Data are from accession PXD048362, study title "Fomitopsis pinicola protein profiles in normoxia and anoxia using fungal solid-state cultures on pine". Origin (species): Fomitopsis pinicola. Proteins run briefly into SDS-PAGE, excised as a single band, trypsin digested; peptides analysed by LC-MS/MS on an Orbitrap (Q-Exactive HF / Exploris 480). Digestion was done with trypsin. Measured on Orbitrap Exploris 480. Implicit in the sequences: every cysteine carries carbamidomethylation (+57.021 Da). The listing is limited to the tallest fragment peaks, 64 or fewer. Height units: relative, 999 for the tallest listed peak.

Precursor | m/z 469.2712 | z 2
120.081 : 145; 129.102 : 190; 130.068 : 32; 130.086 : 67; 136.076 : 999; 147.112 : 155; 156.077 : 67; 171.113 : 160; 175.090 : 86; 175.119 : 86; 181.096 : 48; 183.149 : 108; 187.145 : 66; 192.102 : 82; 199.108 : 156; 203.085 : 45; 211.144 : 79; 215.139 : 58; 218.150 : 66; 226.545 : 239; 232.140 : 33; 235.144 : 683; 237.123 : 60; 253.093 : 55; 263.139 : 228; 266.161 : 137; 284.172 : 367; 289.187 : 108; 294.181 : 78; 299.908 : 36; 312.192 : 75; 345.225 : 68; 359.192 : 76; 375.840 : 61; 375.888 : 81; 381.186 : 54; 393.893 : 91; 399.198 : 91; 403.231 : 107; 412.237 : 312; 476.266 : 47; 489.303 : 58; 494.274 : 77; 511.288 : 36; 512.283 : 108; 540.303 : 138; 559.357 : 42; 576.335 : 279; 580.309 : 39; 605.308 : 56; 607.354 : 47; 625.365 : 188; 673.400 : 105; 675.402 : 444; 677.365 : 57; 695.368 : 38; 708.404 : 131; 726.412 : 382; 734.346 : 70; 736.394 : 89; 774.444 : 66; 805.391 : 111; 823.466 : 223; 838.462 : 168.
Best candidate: VYVSSLAAK
Confidence in the match: 99%
Mass error: -0.2 ppm; Intensity explained: 40%; Bond coverage: 7 of 8; Precursor neutral mass: 936.528 Da; Order not fixed by the main ion series: S5-L6
Matched peaks: 129.102: y1-18 | 130.086: y1-17 | 136.076: immonium Y | 147.112: y1 | 218.150: y2 | 235.144: a2 | 263.139: b2 | 289.187: y3 | 359.192: internal SSLA | 489.303: y5 | 576.335: y6 | 675.402: y7 | 838.462: y8
Likely co-fragmented peptide: IPTLIDHK (2+), giving 211.144: b2 | 284.172: y2 | 312.192: b3 | 399.198: y3 | 512.283: y4 | 625.365: y5 | 726.412: y6 | 823.466: y7